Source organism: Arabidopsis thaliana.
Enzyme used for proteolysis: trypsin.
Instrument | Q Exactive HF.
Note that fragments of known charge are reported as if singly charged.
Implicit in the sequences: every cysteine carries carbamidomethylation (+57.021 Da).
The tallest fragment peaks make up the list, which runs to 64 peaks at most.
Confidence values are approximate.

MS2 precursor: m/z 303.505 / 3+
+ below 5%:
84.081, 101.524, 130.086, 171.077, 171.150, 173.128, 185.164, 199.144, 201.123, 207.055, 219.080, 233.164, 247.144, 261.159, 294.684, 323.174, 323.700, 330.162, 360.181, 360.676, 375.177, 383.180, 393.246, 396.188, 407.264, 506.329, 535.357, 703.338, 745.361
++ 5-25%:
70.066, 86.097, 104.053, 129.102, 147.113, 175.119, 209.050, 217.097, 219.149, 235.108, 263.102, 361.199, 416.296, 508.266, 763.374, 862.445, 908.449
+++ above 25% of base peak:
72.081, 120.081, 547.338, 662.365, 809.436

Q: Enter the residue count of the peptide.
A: 7 residues in total.

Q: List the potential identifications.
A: VFDMLKR
Match probability: 0.95

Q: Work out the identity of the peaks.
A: 72.081 (immonium V); 84.081 (immonium K-17); 86.097 (immonium L/I); 104.053 (immonium M); 120.081 (immonium F); 175.119 (y1); 219.149 (a2); 235.108 (int FD-28); 247.144 (b2); 263.102 (int FD); 323.174 (y5-17^2); 416.296 (y3); 547.338 (y4); 662.365 (y5); 809.436 (y6)

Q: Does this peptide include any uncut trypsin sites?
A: The enzyme failed to cut after K6, giving a count of 1.

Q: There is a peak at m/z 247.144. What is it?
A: That's b2 at m/z 247.144, in other words the first 2 residues (VF), charge 1+.

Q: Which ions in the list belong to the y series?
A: y1, y3, y4, y5 and y6.